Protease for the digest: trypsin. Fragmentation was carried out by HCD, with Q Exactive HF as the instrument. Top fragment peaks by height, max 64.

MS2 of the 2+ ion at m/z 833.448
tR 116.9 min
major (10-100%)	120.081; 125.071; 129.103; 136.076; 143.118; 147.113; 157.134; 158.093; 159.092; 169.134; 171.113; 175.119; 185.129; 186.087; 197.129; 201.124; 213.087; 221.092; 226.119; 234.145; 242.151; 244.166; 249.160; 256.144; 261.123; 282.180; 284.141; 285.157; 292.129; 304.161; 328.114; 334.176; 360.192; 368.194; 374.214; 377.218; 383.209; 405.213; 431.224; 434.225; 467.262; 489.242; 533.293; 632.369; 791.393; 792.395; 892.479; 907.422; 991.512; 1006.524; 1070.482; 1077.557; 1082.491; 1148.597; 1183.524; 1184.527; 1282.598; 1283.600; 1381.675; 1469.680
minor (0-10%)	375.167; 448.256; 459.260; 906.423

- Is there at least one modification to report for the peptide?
  No modifications to list.

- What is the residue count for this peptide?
  Number of residues: 16.

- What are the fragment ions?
  - y1 +K, 147.113
- y2 +S, 234.145
- y4 +AE, 434.225
- y5 +V, 533.293
- y8 +PYV, 892.479
- y9 +N, 1006.524
- y10 +A, 1077.557
- y11 +A, 1148.597
- b2 +LA, 185.129
- b4 +YG, 405.213
- y1-H2O, 129.103
- a2, 157.134
- a4, 377.218
- internal GIA, 242.151
- internal AYG, 292.129
- internal YGI, 334.176
- internal PYV, 360.192
- internal NPY, 375.167
- internal PYVV, 459.260
- imm(Y), 136.076

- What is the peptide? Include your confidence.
  LAYGIAANPYVVAESK, firm, 99%
Looks chimeric with: VPWVNYDGLTSEER, 2+, precursor 832.90. Ions: y1 175.119, b2 197.129, y2 304.161, b3 383.209, y7 791.393, y8 906.423, y10 1183.524, y11 1282.598